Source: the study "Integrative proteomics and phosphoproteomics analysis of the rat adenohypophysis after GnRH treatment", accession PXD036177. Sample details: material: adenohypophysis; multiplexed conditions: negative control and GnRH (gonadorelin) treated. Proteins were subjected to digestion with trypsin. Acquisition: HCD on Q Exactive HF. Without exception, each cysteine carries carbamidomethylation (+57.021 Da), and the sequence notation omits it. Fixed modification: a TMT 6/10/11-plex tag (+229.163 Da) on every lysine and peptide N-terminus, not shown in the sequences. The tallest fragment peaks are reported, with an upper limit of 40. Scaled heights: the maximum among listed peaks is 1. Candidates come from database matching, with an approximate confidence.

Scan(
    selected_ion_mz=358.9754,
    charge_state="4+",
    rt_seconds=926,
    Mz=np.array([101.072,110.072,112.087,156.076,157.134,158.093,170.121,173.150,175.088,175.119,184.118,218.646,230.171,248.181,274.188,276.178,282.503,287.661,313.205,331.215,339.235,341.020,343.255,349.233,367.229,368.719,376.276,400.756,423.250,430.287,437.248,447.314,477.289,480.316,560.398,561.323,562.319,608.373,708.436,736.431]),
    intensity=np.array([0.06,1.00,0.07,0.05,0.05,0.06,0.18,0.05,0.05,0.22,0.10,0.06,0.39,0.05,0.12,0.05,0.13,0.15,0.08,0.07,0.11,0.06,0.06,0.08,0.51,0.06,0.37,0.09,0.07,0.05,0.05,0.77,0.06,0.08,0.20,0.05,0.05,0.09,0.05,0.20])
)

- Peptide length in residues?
  It has 9 residues.

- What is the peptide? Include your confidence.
  HLAGQHLAK - 99%

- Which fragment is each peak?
  immonium Q (101.072), immonium H (110.072), b1^2 (184.118), cleaved tag (230.171), b3^2 (276.178), a1 (339.235), y4^2 (349.233), b1 (367.229), b5^2 (368.719), y1 (376.276), y2-17 (430.287), b6^2 (437.248), y2 (447.314), y7^2 (477.289), b2 (480.316), y3 (560.398), b4 (608.373), a5 (708.436), b5 (736.431)

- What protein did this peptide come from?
  Torsin-2A (Tor2a, Q6AYR4), residues 59 to 67; the same sequence is also encoded elsewhere (other genes: 1).

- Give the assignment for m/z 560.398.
  Peak at m/z 560.398, assigned y3: the last 3 residues (LAK), charge 1+.